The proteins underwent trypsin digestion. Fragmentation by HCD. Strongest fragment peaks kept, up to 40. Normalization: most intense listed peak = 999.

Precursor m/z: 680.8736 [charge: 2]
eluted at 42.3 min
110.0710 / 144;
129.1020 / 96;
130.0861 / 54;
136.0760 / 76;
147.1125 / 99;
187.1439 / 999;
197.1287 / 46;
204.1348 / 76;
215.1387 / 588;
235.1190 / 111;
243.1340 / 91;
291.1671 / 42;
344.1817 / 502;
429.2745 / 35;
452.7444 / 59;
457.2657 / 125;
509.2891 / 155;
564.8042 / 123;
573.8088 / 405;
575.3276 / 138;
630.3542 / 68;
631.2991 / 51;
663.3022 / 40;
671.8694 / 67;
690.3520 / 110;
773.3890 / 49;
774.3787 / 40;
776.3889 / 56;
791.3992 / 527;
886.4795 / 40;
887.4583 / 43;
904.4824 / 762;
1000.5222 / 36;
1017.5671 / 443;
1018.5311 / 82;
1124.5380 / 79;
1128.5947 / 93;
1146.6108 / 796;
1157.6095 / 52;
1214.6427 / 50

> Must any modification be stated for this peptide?
Nope.

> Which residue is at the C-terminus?
Lysine (K)

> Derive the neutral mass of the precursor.
1359.733 Da; that is (m/z − 1.00728) times 2.

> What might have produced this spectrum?
TIEIITDRQSGK
Assignment confidence: 99%
Lower-ranked matches: -

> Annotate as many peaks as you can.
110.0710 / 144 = n/a;
129.1020 / 96 = y(1)-H2O;
130.0861 / 54 = y(1)-NH3;
136.0760 / 76 = n/a;
147.1125 / 99 = y(1);
187.1439 / 999 = a(2);
197.1287 / 46 = b(2)-H2O;
204.1348 / 76 = y(2);
215.1387 / 588 = b(2);
235.1190 / 111 = n/a;
243.1340 / 91 = internal IE;
291.1671 / 42 = y(3);
344.1817 / 502 = b(3);
429.2745 / 35 = n/a;
452.7444 / 59 = y(8)²⁺;
457.2657 / 125 = b(4);
509.2891 / 155 = y(9)²⁺;
564.8042 / 123 = y(10)-H2O²⁺;
573.8088 / 405 = y(10)²⁺;
575.3276 / 138 = y(5);
630.3542 / 68 = y(11)²⁺;
631.2991 / 51 = n/a;
663.3022 / 40 = n/a;
671.8694 / 67 = parent-H2O²⁺;
690.3520 / 110 = y(6);
773.3890 / 49 = y(7)-H2O;
774.3787 / 40 = y(7)-NH3;
776.3889 / 56 = n/a;
791.3992 / 527 = y(7);
886.4795 / 40 = y(8)-H2O;
887.4583 / 43 = y(8)-NH3;
904.4824 / 762 = y(8);
1000.5222 / 36 = n/a;
1017.5671 / 443 = y(9);
1018.5311 / 82 = n/a;
1124.5380 / 79 = n/a;
1128.5947 / 93 = y(10)-H2O;
1146.6108 / 796 = y(10);
1157.6095 / 52 = b(10);
1214.6427 / 50 = b(11)

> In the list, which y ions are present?
y1, y2, y3, y5, y6, y7, y8, y9, y10 and y11.

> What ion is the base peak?
Ion a(2) is the peak at m/z 187.1439: the first 2 residues (TI), charge 1+, minus CO.

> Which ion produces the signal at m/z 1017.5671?
The m/z 1017.5671 peak is y(9), meaning the last 9 residues (IITDRQSGK), charge 1+.